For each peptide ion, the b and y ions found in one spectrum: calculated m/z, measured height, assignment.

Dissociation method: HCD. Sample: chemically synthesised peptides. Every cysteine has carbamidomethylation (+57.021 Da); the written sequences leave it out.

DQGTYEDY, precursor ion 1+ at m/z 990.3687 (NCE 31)
[182.081, 38] y1
[244.093, 100] b2
[297.108, 33] y2
[301.114, 53] b3
[402.162, 35] b4
[426.151, 5] y3
[565.225, 9] b5
[589.214, 10] y4
[694.268, 6] b6

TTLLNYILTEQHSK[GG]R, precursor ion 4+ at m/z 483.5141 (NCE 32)
[175.119, 10] y1
[203.103, 9] b2
[316.187, 6] b3
[321.178, 8] y4(2+)
[385.207, 8] y5(2+)
[417.257, 5] y2
[429.271, 6] b4
[449.728, 11] y6(2+)
[500.252, 65] y7(2+)
[504.289, 31] y3
[543.314, 12] b5
[556.794, 100] y8(2+)
[613.336, 13] y9(2+)
[641.348, 32] y4
[706.377, 18] b6
[751.889, 4] y11(2+)
[769.406, 19] y5
[898.449, 13] y6
[999.497, 11] y7
[1112.581, 4] y8

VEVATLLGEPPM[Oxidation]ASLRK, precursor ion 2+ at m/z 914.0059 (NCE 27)
[229.118, 11] b2
[328.187, 11] b3
[399.224, 4] b4
[500.271, 11] b5
[613.356, 16] b6
[714.898, 7] y13(2+)
[726.440, 10] b7
[750.416, 11] y14(2+)
[783.461, 8] b8
[799.950, 13] y15(2+)
[818.455, 4] y7
[864.472, 5] y16(2+)
[912.504, 8] b9
[915.508, 100] y8
[1044.551, 20] y9
[1101.572, 89] y10
[1214.656, 48] y11
[1327.740, 17] y12
[1428.788, 12] y13

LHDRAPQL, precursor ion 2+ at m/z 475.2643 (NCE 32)
[132.102, 6] y1
[251.150, 37] b2
[260.160, 1] y2
[297.161, 9] b5(2+)
[345.688, 13] b6(2+)
[357.213, 9] y3
[366.177, 3] b3
[409.717, 25] b7(2+)
[418.722, 100] y7(2+)
[428.250, 1] y4
[522.278, 7] b4
[584.352, 12] y5
[593.315, 16] b5
[690.368, 2] b6
[699.378, 86] y6
[818.427, 7] b7
[836.437, 16] y7

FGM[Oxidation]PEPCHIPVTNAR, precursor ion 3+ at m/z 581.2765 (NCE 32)
[175.119, 2] y1
[205.097, 11] b2
[329.188, 8] y6(2+)
[352.133, 17] b3
[454.259, 4] y8(2+)
[461.247, 6] y4
[486.689, 4] b8(2+)
[534.274, 2] y9(2+)
[560.315, 3] y5
[578.228, 2] b5
[582.801, 40] y10(2+)
[657.368, 100] y6
[695.848, 26] y12(2+)
[770.452, 9] y7
[797.877, 4] y14(2+)
[835.311, 3] b7
[907.511, 8] y8
[972.370, 3] b8
[1067.542, 2] y9
[1164.594, 9] y10

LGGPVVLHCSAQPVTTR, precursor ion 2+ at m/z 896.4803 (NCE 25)
[175.119, 15] y1
[276.167, 6] y2
[377.214, 16] y3
[424.255, 20] b5
[523.324, 58] b6
[573.336, 67] y5
[578.780, 8] y10(2+)
[610.316, 3] b12(2+)
[635.322, 11] y11(2+)
[636.408, 33] b7
[684.856, 22] y12(2+)
[701.394, 10] y6
[734.390, 3] y13(2+)
[772.431, 10] y7
[773.467, 42] b8
[782.917, 33] y14(2+)
[811.428, 67] y15(2+)
[839.938, 25] y16(2+)
[859.463, 24] y8
[933.497, 14] b9
[1019.494, 64] y9
[1091.567, 9] b11
[1156.553, 100] y10
[1219.625, 41] b12
[1269.637, 73] y11
[1368.705, 23] y12
[1415.746, 5] b14
[1617.842, 2] b16

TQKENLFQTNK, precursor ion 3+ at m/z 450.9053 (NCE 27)
[147.113, 21] y1
[230.114, 24] b2
[244.129, 5] b4(2+)
[245.635, 3] y4(2+)
[261.156, 19] y2
[301.151, 5] b5(2+)
[319.169, 16] y5(2+)
[357.693, 10] b6(2+)
[362.203, 42] y3
[375.711, 3] y6(2+)
[431.227, 4] b7(2+)
[487.251, 8] b4
[490.262, 75] y4
[495.256, 1] b8(2+)
[497.254, 5] y8(2+)
[545.780, 2] b9(2+)
[561.301, 58] y9(2+)
[601.294, 32] b5
[625.330, 12] y10(2+)
[637.330, 100] y5
[714.378, 34] b6
[750.414, 8] y6
[861.446, 4] b7
[864.457, 5] y7
[993.500, 6] y8

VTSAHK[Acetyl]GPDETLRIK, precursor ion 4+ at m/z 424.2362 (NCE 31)
[147.113, 23] y1
[201.123, 27] b2
[260.197, 9] y2
[265.195, 7] y4(2+)
[315.719, 24] y5(2+)
[380.240, 16] y6(2+)
[416.298, 34] y3
[445.917, 36] y11(3+)
[469.597, 18] y12(3+)
[486.280, 24] y8(2+)
[498.607, 41] y13(3+)
[514.790, 41] y9(2+)
[529.382, 80] y4
[532.290, 46] y14(3+)
[599.843, 45] y10(2+)
[630.430, 100] y5
[668.373, 45] y11(2+)
[703.891, 30] y12(2+)
[747.407, 25] y13(2+)
[759.472, 59] y6
[874.499, 40] y7
[971.552, 16] y8
[1028.573, 39] y9
[1198.679, 13] y10

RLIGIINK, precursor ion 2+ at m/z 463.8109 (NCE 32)
[147.113, 30] y1
[261.156, 48] y2
[374.240, 9] y3
[383.277, 5] b3
[440.298, 26] b4
[544.345, 3] y5
[553.382, 100] b5
[666.466, 76] b6
[780.509, 40] b7

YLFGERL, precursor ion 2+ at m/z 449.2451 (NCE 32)
[277.155, 9] b2
[288.203, 4] y2
[417.246, 2] y3
[474.267, 25] y4
[621.336, 100] y5
[734.420, 17] y6

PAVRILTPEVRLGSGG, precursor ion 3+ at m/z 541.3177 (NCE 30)
[133.061, 10] y2
[169.097, 15] b2
[212.637, 4] b4(2+)
[220.093, 3] y3
[268.166, 3] b3
[269.179, 10] b5(2+)
[325.721, 38] b6(2+)
[376.245, 42] b7(2+)
[424.267, 5] b4
[424.771, 3] b8(2+)
[436.235, 100] y9(2+)
[486.759, 5] y10(2+)
[489.293, 4] b9(2+)
[537.351, 9] b5
[546.299, 8] y6
[616.877, 6] b11(2+)
[645.368, 35] y7
[650.435, 22] b6
[677.894, 5] y13(2+)
[701.930, 6] b13(2+)
[727.428, 33] y14(2+)
[745.446, 8] b14(2+)
[751.482, 40] b7
[762.946, 51] y15(2+)
[773.957, 7] b15(2+)
[774.410, 27] y8
[871.463, 84] y9
[972.511, 8] y10
[977.578, 3] b9

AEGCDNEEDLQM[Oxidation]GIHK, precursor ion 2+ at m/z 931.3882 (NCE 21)
[147.113, 5] y1
[201.087, 5] b2
[284.172, 26] y2
[418.139, 5] b4
[454.277, 12] y4
[533.166, 18] b5
[601.313, 18] y5
[647.209, 5] b6
[665.309, 4] y11(2+)
[729.371, 18] y6
[776.252, 11] b7
[802.838, 6] y13(2+)
[831.348, 100] y14(2+)
[842.455, 26] y7
[858.335, 30] b15(2+)
[895.870, 9] y15(2+)
[905.294, 12] b8
[957.482, 17] y8
[1020.321, 25] b9
[1086.525, 20] y9
[1133.405, 8] b10
[1215.567, 10] y10
[1261.464, 6] b11
[1329.610, 19] y11
[1408.499, 5] b12
[1444.637, 7] y12
[1578.605, 8] b14

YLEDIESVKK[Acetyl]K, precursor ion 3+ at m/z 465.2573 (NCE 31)
[147.113, 31] y1
[277.155, 28] b2
[316.211, 7] y5(2+)
[317.218, 69] y2
[380.732, 19] y6(2+)
[437.274, 47] y7(2+)
[445.313, 52] y3
[494.787, 51] y8(2+)
[544.382, 26] y4
[559.309, 100] y9(2+)
[615.851, 33] y10(2+)
[631.414, 87] y5
[760.456, 89] y6
[873.540, 24] y7
[988.567, 26] y8

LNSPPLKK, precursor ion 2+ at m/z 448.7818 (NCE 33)
[147.113, 15] y1
[228.134, 48] b2
[275.208, 17] y2
[291.702, 10] y5(2+)
[315.166, 11] b3
[335.218, 3] y6(2+)
[388.292, 5] y3
[392.240, 2] y7(2+)
[485.345, 40] y4
[509.272, 3] b5
[582.397, 100] y5
[669.429, 73] y6
[783.472, 44] y7